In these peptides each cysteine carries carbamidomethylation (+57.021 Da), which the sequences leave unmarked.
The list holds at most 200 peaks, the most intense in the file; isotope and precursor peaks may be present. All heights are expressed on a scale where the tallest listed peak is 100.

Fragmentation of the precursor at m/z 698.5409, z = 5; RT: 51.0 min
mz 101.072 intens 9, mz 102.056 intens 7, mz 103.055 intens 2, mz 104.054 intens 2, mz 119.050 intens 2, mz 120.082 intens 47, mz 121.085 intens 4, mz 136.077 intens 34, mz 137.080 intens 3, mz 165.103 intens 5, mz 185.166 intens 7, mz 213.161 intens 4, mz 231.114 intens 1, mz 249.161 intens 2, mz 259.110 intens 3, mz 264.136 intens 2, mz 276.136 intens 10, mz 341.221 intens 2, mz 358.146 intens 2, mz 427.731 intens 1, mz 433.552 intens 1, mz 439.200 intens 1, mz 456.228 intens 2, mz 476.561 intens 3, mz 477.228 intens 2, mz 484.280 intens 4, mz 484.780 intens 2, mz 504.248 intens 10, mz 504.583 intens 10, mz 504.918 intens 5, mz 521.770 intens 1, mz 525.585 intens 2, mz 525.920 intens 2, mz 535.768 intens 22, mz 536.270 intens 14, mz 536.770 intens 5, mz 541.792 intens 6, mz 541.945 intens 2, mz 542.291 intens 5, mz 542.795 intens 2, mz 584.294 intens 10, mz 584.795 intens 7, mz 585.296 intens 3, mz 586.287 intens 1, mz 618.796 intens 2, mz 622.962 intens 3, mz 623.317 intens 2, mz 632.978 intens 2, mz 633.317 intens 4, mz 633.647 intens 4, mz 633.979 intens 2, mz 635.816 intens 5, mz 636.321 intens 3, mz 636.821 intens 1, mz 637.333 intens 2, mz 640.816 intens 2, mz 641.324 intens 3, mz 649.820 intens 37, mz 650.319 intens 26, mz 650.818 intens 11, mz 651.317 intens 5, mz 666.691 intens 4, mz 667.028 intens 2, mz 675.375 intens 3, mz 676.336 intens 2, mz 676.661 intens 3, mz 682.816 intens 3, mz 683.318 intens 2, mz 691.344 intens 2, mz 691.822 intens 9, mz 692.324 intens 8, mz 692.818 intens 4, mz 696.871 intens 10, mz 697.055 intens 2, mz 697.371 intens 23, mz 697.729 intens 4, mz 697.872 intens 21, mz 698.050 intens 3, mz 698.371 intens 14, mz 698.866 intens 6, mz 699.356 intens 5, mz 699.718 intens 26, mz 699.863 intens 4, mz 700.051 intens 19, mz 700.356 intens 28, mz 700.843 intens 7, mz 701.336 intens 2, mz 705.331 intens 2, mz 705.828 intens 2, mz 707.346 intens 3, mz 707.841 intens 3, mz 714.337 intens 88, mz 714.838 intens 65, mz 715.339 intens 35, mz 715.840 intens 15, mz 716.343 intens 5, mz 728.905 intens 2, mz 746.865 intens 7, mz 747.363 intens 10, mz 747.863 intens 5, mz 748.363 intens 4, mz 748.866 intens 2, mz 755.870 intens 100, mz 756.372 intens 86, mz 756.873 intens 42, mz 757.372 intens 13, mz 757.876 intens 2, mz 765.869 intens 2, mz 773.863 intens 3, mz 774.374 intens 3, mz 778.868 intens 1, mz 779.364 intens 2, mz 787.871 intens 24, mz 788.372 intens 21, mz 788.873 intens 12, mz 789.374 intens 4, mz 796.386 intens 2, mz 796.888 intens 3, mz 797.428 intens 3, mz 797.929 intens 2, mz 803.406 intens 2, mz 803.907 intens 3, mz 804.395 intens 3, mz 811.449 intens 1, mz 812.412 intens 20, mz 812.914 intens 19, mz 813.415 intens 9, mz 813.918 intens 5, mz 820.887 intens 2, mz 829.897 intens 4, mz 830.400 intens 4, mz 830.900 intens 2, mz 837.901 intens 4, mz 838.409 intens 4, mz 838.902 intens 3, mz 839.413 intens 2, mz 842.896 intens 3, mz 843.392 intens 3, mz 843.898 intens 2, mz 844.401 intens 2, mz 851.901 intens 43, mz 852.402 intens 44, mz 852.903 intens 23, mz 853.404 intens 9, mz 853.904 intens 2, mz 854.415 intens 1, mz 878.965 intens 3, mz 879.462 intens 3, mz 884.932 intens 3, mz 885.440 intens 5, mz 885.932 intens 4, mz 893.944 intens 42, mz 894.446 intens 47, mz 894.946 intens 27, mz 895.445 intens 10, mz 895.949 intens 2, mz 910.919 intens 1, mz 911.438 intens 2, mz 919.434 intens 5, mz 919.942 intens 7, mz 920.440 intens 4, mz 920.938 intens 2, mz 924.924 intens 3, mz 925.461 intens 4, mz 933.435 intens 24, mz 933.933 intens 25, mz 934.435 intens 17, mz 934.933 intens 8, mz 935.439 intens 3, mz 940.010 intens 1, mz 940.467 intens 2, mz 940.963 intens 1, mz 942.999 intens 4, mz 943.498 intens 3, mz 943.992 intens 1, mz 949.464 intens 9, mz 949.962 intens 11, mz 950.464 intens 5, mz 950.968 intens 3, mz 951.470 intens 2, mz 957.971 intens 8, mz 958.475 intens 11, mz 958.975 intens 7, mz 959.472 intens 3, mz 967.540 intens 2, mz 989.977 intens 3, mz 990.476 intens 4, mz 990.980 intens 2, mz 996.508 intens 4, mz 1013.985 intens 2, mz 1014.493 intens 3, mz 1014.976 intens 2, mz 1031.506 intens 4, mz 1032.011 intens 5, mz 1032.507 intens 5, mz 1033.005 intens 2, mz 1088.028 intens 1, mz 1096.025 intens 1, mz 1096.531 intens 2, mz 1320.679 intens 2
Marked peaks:
y6	811.449
y7 +R	967.540
y7(2+)	484.280
y8(2+) +D	541.792
y11(2+) +DTD	707.346
y12(2+) +P	755.870
y12(3+)	504.248
y13(2+) +L	812.412
y13(3+)	541.945
y14(2+) +Y	893.944
y15(2+) +Q	957.971
y16(2+) +F	1031.506
b4	456.228
b7(2+) +REL	427.731
b9(2+) +SE	535.768
b10(2+) +P	584.294
b11(2+) +M	649.820
b12(2+) +E	714.337
b12(3+)	476.561
b13(2+) +F	787.871
b13(3+)	525.585
b14(2+) +Q	851.901
b15(2+) +Y	933.435
b16(2+) +L	989.977
b18(2+) +PD	1096.025
y10-17(2+)	641.324
y12-18(2+)	746.865
y12-17(2+)	747.363
y13-18(2+)	803.406
y13-17(2+)	803.907
y14-18(2+)	884.932
y14-17(2+)	885.440
y15-17(2+)	949.464
b4-17	439.200
b11-18(2+)	640.816
b12-18(2+)	705.331
b13-18(2+)	778.868
b13-17(2+)	779.364
b14-18(2+)	842.896
b15-17(2+)	924.924
internal-FQ	276.136
internal-EPM	358.146
immonium Q	101.072
immonium E	102.056
immonium M	104.054
immonium F	120.082
immonium Y	136.077
immonium F 13C	121.085
immonium Y 13C	137.080
y7(2+) 13C	484.780
y12(3+) 13C	504.583
y12(3+) 13C2	504.918
b13(3+) 13C	525.920
b9(2+) 13C	536.270
b9(2+) 13C2	536.770
y8(2+) 13C	542.291
y8(2+) 13C2	542.795
b10(2+) 13C	584.795
b10(2+) 13C2	585.296
b11(2+) 13C	650.319
b11(2+) 13C2	650.818
b11(2+) 13C3	651.317
b12-18(2+) 13C	705.828
y11(2+) 13C	707.841
b12(2+) 13C	714.838
b12(2+) 13C2	715.339
b12(2+) 13C3	715.840
y12-17(2+) 13C	747.863
y12-17(2+) 13C2	748.363
y12-17(2+) 13C3	748.866
y12(2+) 13C	756.372
y12(2+) 13C2	756.873
y12(2+) 13C3	757.372
b13(2+) 13C	788.372
b13(2+) 13C2	788.873
b13(2+) 13C3	789.374
y13(2+) 13C	812.914
y13(2+) 13C2	813.415
y13(2+) 13C3	813.918
b14-18(2+) 13C	843.392
b14-18(2+) 13C2	843.898
b14-18(2+) 13C3	844.401
b14(2+) 13C	852.402
b14(2+) 13C2	852.903
b14(2+) 13C3	853.404
y14(2+) 13C	894.446
y14(2+) 13C2	894.946
y14(2+) 13C3	895.445
b15(2+) 13C	933.933
b15(2+) 13C2	934.435
b15(2+) 13C3	934.933
y15-17(2+) 13C	949.962
y15-17(2+) 13C2	950.464
y15-17(2+) 13C3	950.968
y15(2+) 13C	958.475
y15(2+) 13C2	958.975
y15(2+) 13C3	959.472
b16(2+) 13C	990.476
b16(2+) 13C2	990.980
y16(2+) 13C	1032.011
y16(2+) 13C2	1032.507
y16(2+) 13C3	1033.005
b18(2+) 13C	1096.531
Putative peptide: RPSDRELSEPMEFQYLPDTDDRHRIEEK
Confidence: 90%
PTMs: none
Precursor error: +7.3 ppm
Bond coverage: 15 of 27
Protein: Transcription factor p65 (RELA, Q04206)
Species: Homo sapiens
Residues the ladder does not order: R1-D4, R5-L7, S8-E9, T19-D20, H23-K28

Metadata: Sample: Homo sapiens. Sample details: extract: whole proteome; method: triplex SILAC (light/medium/heavy), basic reversed-phase fractionation, Q Exactive; silac mix: light DMSO, medium lenalidomide 1 uM, heavy lenalidomide 10 uM; fraction: 19. The proteins underwent trypsin digestion. Fragmented using HCD.